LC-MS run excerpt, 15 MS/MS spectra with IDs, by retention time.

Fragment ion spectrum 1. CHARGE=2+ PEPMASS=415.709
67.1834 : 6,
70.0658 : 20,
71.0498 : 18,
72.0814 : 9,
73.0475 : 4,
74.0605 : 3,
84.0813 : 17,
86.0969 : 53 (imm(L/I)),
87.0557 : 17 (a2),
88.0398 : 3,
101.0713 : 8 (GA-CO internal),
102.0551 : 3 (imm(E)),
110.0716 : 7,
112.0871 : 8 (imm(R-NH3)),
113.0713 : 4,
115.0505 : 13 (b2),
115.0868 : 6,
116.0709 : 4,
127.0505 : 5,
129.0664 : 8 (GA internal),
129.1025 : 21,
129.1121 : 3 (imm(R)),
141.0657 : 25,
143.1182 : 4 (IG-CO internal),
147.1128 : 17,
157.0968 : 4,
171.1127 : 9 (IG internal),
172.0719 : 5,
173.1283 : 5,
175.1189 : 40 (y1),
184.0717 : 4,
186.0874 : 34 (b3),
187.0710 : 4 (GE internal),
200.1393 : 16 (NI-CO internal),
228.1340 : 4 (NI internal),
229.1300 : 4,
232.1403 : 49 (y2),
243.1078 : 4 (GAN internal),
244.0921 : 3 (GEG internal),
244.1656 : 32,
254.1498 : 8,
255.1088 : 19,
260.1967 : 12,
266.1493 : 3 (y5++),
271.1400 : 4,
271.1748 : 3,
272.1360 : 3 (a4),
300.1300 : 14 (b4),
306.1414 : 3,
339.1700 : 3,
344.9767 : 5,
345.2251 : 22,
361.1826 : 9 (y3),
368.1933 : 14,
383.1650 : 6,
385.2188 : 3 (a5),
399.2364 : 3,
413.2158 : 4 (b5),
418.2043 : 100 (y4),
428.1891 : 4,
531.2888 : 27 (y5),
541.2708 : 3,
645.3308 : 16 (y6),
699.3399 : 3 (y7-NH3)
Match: GGANIGEGR [0.99]
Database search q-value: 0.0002

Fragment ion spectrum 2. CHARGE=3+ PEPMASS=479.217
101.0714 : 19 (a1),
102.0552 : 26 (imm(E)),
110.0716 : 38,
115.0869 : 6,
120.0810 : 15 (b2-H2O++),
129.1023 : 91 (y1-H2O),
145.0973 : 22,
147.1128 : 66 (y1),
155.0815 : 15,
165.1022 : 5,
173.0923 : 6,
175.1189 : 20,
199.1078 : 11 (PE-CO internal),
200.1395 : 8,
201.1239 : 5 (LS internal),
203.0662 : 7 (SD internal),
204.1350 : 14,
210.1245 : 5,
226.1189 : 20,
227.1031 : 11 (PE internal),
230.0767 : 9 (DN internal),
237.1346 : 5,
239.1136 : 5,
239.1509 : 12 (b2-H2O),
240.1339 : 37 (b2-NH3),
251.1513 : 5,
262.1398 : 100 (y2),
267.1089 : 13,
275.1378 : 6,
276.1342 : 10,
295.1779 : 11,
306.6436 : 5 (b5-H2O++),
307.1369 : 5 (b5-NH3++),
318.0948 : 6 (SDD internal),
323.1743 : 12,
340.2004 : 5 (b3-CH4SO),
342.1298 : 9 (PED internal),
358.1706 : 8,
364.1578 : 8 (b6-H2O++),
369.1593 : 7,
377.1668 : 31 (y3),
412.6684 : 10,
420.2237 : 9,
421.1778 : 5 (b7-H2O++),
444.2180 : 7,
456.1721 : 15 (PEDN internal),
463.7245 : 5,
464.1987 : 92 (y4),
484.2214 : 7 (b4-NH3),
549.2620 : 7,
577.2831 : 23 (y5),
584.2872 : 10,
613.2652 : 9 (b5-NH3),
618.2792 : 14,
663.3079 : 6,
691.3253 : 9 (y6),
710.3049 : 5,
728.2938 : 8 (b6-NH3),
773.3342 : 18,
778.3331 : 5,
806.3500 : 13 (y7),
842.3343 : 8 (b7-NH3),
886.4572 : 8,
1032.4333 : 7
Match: QKM[Oxidation]PEDNLSDDK [0.99]
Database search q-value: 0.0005

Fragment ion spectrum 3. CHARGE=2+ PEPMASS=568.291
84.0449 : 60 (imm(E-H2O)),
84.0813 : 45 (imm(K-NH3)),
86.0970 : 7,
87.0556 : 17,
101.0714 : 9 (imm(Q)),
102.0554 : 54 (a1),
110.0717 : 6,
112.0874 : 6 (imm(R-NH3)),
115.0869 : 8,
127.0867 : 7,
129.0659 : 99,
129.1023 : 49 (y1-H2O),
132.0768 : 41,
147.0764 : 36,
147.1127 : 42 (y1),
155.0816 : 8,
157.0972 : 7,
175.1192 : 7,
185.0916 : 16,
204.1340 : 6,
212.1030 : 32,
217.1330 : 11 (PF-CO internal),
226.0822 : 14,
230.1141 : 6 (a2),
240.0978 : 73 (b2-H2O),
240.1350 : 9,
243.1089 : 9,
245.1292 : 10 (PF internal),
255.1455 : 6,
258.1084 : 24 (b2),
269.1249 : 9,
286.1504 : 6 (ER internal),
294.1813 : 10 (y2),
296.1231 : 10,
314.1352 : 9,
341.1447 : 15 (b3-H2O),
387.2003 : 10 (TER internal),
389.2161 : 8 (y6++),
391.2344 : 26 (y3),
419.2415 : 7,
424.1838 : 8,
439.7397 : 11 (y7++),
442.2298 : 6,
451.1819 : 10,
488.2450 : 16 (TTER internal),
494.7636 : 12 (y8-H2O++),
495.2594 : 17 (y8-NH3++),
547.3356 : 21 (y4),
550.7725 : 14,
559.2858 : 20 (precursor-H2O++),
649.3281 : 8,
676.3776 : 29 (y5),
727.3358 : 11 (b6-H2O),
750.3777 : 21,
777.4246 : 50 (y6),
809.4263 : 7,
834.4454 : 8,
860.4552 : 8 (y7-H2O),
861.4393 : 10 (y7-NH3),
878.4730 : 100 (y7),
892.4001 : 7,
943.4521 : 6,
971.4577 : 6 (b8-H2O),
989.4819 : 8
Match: EQTTERPFK [0.99]
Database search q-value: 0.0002

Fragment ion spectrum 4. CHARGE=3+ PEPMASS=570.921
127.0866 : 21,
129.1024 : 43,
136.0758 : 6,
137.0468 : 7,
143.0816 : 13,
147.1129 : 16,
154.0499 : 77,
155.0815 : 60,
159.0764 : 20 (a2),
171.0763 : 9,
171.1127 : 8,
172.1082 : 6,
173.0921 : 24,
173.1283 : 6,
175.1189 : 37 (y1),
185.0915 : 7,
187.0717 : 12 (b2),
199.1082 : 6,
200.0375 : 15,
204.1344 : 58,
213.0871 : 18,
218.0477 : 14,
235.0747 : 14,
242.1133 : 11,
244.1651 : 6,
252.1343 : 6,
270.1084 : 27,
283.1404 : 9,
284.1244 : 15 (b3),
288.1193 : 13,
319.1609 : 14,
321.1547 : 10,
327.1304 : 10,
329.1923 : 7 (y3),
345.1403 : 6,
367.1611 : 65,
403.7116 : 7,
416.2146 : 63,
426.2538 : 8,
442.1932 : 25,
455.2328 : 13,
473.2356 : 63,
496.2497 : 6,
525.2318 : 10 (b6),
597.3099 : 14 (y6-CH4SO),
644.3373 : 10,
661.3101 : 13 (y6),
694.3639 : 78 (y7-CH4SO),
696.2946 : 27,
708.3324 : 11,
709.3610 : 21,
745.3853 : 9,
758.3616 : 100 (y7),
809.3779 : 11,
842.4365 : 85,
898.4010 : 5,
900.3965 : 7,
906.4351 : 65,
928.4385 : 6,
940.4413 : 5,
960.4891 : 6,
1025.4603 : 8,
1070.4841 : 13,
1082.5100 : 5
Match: GEPGSPGENGAPGQM[Oxidation]GPR [0.90]
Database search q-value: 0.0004

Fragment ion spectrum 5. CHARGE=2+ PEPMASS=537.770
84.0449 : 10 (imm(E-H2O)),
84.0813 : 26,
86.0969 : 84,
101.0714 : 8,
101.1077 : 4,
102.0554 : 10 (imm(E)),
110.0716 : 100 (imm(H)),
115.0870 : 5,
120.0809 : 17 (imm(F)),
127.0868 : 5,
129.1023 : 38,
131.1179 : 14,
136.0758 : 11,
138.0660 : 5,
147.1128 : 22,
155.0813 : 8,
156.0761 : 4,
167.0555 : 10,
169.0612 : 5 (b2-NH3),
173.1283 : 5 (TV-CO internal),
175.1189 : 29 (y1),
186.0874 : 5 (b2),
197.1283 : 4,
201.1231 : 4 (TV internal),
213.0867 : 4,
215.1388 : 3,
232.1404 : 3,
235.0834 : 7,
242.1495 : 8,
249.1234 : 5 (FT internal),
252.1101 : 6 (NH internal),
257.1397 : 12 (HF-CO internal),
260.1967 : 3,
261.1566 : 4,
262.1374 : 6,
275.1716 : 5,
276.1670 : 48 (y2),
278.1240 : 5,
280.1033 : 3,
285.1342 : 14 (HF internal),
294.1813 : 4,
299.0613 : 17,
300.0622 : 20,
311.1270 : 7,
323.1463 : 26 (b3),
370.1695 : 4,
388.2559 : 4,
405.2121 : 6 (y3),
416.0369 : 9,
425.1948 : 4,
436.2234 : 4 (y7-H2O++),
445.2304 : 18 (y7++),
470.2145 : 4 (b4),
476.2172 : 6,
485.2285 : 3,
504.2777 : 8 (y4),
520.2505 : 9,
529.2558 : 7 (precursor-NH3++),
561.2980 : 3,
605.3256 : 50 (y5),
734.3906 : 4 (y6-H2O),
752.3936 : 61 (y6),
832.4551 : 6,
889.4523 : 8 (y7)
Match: ANHFTVETR [0.99]
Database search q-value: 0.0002

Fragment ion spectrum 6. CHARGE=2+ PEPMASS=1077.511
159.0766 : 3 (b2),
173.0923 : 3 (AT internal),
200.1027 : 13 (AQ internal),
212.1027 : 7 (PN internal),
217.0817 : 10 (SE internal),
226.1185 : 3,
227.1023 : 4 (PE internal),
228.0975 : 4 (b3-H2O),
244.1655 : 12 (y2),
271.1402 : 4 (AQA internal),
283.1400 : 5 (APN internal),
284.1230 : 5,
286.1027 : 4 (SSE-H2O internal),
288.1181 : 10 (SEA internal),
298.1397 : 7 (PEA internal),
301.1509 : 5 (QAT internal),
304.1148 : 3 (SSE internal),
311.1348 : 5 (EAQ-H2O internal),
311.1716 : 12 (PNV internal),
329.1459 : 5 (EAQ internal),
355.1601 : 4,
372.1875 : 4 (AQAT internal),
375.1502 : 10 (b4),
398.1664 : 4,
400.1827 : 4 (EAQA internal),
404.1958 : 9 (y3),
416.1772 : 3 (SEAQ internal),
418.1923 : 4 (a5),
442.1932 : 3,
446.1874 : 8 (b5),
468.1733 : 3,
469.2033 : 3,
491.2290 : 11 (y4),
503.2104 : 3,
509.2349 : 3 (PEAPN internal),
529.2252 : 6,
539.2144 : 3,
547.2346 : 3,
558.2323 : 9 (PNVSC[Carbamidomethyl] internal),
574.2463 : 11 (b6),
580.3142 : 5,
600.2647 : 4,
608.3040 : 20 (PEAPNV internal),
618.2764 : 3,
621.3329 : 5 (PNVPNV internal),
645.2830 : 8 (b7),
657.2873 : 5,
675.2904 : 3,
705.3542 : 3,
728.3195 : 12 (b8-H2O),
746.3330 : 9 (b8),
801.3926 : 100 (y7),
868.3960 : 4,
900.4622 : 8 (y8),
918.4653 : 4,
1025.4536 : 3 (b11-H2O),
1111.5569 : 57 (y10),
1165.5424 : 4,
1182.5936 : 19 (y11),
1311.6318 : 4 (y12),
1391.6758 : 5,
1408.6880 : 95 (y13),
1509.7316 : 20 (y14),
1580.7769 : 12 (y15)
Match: ASSEAQATPEAPNVPNVSC[Carbamidomethyl]PK [0.99]
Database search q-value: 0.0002

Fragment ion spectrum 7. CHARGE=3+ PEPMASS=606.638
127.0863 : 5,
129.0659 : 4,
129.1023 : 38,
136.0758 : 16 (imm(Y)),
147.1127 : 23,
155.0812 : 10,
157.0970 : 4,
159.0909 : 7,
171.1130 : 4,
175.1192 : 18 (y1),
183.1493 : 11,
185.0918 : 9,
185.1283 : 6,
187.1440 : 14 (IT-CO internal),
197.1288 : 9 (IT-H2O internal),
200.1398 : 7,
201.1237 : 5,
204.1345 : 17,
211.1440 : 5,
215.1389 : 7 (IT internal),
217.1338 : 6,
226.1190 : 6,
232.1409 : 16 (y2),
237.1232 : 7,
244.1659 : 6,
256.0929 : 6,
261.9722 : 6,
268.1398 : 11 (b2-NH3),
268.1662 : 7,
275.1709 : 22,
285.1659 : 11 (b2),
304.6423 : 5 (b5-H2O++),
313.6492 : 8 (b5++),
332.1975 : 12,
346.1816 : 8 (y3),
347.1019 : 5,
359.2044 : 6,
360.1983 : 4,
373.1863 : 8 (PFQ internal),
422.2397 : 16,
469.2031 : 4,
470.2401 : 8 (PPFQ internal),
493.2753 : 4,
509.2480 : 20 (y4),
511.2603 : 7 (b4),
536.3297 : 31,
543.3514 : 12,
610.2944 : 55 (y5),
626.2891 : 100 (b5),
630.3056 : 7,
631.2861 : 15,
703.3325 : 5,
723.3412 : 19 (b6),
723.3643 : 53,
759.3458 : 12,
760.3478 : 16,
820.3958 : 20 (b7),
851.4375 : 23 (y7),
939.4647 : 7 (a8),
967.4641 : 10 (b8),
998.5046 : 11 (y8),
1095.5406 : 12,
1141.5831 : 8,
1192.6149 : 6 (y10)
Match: QRPEDPPFQITYNGR [0.99]
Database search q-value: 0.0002

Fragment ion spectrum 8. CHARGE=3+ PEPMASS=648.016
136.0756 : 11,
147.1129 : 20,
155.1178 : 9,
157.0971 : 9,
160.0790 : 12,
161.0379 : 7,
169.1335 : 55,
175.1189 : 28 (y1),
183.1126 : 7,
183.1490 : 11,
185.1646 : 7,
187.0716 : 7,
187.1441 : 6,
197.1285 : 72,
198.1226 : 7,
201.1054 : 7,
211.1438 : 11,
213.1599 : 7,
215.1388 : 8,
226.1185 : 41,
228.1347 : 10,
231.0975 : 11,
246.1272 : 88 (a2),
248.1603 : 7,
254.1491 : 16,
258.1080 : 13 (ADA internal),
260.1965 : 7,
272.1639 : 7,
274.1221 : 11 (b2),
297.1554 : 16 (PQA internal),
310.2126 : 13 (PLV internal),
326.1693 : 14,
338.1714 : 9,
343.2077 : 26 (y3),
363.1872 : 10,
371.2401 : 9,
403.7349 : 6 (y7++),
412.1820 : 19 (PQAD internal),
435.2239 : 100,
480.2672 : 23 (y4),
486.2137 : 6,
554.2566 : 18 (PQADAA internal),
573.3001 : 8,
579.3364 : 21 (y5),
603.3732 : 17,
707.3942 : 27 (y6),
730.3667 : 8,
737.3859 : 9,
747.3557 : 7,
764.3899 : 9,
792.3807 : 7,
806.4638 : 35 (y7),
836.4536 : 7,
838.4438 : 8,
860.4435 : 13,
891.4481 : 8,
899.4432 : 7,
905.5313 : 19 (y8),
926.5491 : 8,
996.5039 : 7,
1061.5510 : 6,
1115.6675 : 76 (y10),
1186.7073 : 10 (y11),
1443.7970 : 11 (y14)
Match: C[Carbamidomethyl]LPQADAAPLVVQVHPAR [0.99]
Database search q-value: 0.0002

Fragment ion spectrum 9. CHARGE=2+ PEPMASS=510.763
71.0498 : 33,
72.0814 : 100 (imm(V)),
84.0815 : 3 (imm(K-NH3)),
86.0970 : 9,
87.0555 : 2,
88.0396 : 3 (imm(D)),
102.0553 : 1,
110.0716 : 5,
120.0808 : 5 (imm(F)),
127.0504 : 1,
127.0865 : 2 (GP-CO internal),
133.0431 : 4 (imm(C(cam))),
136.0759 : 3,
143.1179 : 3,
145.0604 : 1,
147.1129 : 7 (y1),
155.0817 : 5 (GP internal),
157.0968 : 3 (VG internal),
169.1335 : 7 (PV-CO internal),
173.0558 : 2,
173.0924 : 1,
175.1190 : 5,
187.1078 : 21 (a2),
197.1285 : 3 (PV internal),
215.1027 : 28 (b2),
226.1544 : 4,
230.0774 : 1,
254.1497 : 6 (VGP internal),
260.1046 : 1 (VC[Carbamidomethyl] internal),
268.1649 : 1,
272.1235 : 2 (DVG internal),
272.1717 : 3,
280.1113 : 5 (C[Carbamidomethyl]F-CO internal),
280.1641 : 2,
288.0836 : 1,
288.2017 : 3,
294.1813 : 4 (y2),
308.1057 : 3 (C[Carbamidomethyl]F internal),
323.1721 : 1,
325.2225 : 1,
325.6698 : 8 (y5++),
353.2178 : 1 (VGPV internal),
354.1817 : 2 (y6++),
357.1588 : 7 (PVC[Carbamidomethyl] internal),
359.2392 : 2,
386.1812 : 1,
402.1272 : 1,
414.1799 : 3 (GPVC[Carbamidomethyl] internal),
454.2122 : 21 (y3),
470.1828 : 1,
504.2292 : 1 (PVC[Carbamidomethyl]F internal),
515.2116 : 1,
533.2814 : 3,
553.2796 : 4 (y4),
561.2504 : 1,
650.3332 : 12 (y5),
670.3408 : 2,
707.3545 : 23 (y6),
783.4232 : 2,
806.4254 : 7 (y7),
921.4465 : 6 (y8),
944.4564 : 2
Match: VDVGPVC[Carbamidomethyl]FK [0.99]
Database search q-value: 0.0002

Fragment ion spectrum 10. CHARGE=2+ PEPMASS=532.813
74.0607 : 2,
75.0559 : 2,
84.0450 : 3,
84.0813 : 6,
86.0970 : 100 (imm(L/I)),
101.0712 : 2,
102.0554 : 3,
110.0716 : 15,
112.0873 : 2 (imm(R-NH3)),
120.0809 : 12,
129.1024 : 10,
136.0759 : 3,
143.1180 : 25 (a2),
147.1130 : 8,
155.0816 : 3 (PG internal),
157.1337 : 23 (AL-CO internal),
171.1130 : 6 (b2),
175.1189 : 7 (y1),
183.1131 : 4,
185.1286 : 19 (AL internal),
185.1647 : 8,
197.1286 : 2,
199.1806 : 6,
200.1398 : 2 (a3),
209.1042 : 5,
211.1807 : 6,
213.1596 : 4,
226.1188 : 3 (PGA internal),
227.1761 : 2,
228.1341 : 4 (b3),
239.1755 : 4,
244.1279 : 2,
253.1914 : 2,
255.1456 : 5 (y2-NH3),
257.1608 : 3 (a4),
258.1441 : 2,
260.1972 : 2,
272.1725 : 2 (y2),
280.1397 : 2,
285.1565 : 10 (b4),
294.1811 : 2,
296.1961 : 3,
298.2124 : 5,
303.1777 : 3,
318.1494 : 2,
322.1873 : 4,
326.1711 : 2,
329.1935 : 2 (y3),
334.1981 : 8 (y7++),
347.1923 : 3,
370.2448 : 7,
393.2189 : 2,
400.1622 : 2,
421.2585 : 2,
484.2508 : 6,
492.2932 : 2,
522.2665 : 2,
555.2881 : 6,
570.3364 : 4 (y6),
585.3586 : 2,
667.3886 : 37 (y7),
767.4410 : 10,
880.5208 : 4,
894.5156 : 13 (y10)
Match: GIGGLPGALGPR [0.99]
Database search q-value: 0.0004

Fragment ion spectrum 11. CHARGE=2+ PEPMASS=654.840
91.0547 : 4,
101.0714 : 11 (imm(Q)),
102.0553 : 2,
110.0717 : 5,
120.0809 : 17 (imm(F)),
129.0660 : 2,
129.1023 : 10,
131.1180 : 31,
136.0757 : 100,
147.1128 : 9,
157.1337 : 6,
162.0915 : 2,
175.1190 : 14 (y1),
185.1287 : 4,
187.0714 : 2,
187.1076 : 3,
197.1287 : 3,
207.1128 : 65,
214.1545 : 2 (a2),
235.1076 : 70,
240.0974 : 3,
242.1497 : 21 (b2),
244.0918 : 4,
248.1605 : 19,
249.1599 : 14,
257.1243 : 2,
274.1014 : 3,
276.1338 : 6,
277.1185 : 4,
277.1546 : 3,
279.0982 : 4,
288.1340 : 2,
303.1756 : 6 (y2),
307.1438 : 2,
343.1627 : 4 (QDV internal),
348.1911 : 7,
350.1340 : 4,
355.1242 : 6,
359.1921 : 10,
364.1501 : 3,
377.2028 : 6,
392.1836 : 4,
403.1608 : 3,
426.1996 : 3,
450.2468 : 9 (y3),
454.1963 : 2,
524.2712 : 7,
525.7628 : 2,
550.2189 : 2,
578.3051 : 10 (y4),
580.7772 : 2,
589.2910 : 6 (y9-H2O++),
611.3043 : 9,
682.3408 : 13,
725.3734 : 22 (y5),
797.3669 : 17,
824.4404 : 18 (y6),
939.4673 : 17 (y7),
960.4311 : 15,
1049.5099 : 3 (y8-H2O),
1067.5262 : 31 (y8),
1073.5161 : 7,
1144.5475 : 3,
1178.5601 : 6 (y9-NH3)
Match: LQQDVFQFQR [0.99]
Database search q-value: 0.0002
Further peaks fit a co-eluting peptide: YALYDASFETK, 2+, precursor 654.31. Ions: y1 147.1128, b2 235.1076, y2 248.1605, b3 348.1911, y3 377.2028, y4 524.2712, y5 611.3043, y6 682.3408, y7 797.3669, y8 960.4311, y9 1073.5161, y10 1144.5475

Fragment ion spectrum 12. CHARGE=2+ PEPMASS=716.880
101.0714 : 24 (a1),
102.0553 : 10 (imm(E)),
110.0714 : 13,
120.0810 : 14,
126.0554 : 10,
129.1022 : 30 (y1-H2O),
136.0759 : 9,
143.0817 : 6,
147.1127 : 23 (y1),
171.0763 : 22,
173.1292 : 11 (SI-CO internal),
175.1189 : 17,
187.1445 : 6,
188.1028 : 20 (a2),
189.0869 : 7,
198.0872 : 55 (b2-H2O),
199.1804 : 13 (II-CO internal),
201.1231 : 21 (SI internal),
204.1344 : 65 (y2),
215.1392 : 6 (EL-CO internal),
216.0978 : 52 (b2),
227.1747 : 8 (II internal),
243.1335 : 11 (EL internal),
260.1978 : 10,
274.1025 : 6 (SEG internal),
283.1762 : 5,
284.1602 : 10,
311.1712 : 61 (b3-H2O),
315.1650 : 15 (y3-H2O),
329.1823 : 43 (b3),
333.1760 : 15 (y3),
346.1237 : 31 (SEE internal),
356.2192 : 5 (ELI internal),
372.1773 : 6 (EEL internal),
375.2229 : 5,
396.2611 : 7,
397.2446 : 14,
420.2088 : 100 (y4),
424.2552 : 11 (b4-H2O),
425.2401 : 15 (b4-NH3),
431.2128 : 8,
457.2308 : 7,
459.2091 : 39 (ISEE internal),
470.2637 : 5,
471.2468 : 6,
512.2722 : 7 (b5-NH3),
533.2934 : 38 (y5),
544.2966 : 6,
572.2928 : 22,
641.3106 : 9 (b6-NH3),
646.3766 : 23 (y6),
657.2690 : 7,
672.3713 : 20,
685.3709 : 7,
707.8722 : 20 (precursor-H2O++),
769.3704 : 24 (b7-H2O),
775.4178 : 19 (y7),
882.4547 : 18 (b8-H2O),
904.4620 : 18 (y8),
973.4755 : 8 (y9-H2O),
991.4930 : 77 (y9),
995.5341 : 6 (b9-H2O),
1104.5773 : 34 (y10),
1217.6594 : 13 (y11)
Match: QSIISEELISEGK [0.99]
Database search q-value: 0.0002

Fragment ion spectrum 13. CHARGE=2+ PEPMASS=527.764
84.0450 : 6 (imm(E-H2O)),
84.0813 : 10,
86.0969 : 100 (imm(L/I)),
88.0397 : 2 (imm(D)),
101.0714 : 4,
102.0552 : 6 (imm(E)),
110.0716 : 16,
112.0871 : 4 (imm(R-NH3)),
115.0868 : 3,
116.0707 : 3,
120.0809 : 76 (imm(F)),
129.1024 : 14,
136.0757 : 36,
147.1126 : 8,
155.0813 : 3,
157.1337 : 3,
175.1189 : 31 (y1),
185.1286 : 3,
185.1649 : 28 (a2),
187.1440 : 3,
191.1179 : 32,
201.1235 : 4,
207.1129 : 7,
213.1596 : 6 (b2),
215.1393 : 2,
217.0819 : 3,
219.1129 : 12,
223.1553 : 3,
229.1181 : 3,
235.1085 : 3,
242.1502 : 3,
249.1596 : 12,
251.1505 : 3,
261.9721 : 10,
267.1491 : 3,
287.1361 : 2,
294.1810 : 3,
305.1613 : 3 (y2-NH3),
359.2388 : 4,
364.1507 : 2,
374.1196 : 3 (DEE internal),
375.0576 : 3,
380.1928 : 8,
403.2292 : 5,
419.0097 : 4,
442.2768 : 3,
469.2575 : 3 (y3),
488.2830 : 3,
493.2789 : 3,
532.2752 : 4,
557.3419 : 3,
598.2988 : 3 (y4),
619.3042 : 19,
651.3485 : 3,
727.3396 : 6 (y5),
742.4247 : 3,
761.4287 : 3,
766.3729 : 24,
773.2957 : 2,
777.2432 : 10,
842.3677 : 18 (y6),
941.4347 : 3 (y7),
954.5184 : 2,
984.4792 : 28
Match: LVDEEFFR [0.99]
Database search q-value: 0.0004

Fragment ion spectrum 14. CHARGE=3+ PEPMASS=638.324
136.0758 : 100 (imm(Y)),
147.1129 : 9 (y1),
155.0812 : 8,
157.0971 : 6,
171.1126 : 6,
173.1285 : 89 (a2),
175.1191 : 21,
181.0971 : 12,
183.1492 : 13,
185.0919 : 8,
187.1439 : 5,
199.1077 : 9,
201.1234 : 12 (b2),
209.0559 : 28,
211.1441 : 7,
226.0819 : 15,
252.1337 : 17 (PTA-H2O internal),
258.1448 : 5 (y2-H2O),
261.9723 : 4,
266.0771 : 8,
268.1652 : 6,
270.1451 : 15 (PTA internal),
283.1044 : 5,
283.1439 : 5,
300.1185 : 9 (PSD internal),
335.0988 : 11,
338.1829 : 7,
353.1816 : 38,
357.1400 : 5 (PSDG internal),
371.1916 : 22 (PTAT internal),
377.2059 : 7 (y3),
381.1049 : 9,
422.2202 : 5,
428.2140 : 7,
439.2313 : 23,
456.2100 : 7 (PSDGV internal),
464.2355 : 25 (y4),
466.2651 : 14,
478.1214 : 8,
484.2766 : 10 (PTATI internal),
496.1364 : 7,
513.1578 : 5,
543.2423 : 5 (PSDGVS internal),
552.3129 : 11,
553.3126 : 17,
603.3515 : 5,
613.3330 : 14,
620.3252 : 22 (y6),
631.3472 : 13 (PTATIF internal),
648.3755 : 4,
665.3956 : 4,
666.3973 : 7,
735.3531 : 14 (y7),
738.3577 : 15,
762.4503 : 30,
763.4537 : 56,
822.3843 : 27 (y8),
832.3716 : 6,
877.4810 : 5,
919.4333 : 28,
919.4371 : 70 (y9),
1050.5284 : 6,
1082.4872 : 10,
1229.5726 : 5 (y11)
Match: SIPTATIFYPSDGVSTEK [0.99]
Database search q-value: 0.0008

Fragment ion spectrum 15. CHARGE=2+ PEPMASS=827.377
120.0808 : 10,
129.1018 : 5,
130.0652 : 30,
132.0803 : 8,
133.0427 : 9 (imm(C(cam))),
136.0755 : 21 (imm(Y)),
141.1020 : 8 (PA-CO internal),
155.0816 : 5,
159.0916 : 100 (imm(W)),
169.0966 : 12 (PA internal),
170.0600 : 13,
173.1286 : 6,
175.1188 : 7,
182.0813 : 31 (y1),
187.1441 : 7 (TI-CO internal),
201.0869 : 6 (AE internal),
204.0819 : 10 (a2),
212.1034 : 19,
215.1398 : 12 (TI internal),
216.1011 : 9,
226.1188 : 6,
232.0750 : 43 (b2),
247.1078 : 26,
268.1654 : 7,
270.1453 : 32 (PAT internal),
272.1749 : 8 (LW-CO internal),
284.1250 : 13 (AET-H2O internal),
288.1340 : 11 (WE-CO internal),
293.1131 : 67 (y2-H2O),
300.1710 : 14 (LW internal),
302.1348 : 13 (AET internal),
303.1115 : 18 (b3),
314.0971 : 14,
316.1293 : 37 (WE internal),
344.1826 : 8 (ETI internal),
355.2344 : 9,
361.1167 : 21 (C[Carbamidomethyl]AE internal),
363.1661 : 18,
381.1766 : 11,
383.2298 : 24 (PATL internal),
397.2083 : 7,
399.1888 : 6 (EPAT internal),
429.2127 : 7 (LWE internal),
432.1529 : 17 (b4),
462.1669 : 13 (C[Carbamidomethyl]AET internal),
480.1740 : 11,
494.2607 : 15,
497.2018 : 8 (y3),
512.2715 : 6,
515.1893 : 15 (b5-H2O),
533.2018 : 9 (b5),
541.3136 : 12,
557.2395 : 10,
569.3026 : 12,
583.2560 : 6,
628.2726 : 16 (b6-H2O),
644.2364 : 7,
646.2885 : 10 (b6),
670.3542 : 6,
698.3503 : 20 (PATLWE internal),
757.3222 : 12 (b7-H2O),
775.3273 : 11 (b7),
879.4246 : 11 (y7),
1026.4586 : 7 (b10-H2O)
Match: AC[Carbamidomethyl]AETIEPATLWEY [0.99]
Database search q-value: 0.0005

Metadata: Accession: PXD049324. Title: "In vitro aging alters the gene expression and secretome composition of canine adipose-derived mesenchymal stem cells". Sample organism: Canis lupus familiaris. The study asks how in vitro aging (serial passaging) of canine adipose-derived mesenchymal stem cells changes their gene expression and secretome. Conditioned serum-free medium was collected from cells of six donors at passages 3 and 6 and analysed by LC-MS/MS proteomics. Experimental condition: strain: adipose-derived mesenchymal stem cells; material: secretome (conditioned culture medium); health: healthy donor; medium: serum-free DMEM low glucose, 48 h; extract: TCA/deoxycholate protein precipitation, trypsin digest. Proteolysis: trypsin. These spectra were measured on Q Exactive Plus.